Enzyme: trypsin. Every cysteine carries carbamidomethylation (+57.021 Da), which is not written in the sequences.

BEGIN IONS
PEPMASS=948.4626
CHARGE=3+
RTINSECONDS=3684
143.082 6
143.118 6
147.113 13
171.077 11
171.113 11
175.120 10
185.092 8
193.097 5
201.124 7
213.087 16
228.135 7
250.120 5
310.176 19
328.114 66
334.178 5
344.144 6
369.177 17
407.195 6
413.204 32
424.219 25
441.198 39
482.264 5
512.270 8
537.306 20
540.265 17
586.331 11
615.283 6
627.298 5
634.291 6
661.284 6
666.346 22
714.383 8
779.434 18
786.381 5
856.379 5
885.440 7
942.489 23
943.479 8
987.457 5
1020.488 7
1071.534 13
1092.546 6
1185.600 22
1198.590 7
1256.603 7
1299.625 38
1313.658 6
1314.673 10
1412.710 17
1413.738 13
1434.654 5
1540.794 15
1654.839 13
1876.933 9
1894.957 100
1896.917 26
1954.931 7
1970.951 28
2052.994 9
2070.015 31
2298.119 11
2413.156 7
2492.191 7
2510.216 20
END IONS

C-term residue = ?
Lysine, i.e. K.

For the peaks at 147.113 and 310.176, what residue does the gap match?
The step is 163.063; tyrosine (Y) has residue mass 163.063 and matches it.

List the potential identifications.
IGYPDDIVSNDNKLNNEYLELNYK
Assignment confidence: 0.99

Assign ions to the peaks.
328.114: internal PDD | 441.198: internal PDDI | 1299.625: y(10) | 2070.015: y(17) | 1970.951: y(16) | 424.219: y(3) | 942.489: y(7) | 666.346: y(5) | 2510.216: y(21) | 537.306: y(4) | 310.176: y(2) | 779.434: y(6) | 540.265: internal PDDIV | 1412.710: y(11) | 213.087: internal PD | 1540.794: y(12) | 147.113: y(1) | 1071.534: y(8) | 1654.839: y(13) | 171.113: b(2) | 2298.119: y(19) | 2052.994: y(17)-NH3 | 185.092: internal PD-CO | 2413.156: y(20) | 885.440: y(14)(2+) | 2492.191: y(21)-H2O | 228.135: internal LN | 143.118: a(2) | 344.144: internal DDI | 407.195: y(3)-NH3 | 661.284: b(6) | 627.298: internal PDDIVS | 334.178: b(3)

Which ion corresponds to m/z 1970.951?
m/z 1970.951: y(16), the last 16 residues (SNDNKLNNEYLELNYK), charge 1+.

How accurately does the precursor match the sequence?
-0.1 ppm, based on a calculated m/z of 948.4626.

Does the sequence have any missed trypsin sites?
1 missed: after K13.